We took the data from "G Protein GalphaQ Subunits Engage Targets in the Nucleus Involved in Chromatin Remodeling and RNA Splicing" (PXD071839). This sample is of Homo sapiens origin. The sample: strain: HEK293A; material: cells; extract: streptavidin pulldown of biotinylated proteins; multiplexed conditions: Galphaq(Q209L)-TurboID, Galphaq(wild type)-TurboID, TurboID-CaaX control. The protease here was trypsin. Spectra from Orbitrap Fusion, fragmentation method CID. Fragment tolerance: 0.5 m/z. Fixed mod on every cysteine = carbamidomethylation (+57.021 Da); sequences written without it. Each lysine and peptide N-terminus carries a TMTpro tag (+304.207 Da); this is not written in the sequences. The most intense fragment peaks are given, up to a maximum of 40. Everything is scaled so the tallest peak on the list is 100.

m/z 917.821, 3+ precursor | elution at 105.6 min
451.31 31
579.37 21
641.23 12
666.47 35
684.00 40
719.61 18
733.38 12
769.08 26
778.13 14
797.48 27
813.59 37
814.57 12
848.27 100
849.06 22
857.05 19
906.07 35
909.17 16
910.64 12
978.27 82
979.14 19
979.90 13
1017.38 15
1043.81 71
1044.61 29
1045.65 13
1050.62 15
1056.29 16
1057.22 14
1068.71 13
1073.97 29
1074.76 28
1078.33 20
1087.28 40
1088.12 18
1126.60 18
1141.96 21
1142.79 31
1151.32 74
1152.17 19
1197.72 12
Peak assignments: 451.31 [y1 +K]; 579.37 [y2 +Q]; 666.47 [y3 +S]; 797.48 [y4 +M]; 910.64 [y5 +L]; 1126.60 [y7 +SE]; 1197.72 [y8 +A]; 641.23 [b10 2+]; 778.13 [b13 2+ +TTA]; 813.59 [b14 2+ +A]; 978.27 [b17 2+ +SEL]; 1043.81 [b18 2+ +M]; 1087.28 [b19 2+ +S]; 1151.32 [b20 2+ +Q]; 733.38 [b12-H2O 2+]; 769.08 [b13-H2O 2+]
Candidate: HSPAGSQALQTTAASELMSQK
P(correct): 90%
Alternatives: none in contention
Modifications: only the fixed ones | Elemental formula: C104[13C]14H197N29[15N]4O39S | Explained intensity: 48% | Source protein: NF-X1-type zinc finger protein NFXL1 (NFXL1, Q6ZNB6) | Position in protein: 64-84 | Order taken from the database: H1-Q10, T11-A13, S15-E16